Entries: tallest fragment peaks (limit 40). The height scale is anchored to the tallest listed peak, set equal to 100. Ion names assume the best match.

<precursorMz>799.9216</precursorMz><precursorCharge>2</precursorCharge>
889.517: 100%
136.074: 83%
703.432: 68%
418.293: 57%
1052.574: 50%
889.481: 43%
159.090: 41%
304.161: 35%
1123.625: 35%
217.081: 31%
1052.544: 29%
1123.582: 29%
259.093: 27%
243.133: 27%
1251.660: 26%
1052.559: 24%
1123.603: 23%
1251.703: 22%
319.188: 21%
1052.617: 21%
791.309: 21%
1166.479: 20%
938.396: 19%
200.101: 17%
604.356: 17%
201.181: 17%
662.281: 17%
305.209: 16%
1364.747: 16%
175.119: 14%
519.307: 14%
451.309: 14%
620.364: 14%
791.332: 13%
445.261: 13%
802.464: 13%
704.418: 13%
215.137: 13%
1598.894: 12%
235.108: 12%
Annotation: 136.074 = imm. Y, 159.090 = imm. W, 200.101 = int(AQ), 215.137 = int(LE-CO), 217.081 = y2-H2O+, 235.108 = int(YA), 243.133 = int(LE), 305.209 = cleaved tag, 418.293 = b1+, 604.356 = b3+, 703.432 = b4+, 889.517 = b5+, 1052.574 = b6+, 1123.603 = b7+, 1251.660 = b8+, 1364.747 = b9+
Ranking:
1) (itraq8)-IQ(deam)GVWYAQLES [98%]
Mods: an iTRAQ 8-plex tag on the N-terminus and deamidation on Q2 | Chemical formula: C67[13C]7H111N16[15N]O22 | Error: -0.5 ppm | Intensity explained: 54% | Observed mass: 1597.829 Da

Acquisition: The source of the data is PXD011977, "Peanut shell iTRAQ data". Derived from Arachis hypogaea. Conditions of this sample: run type: fraction series; material: shell; extract: high-pH reversed-phase peptide fraction; itraq channels: mixed treatment conditions. Protease used: trypsin. Source instrument: TripleTOF 5600.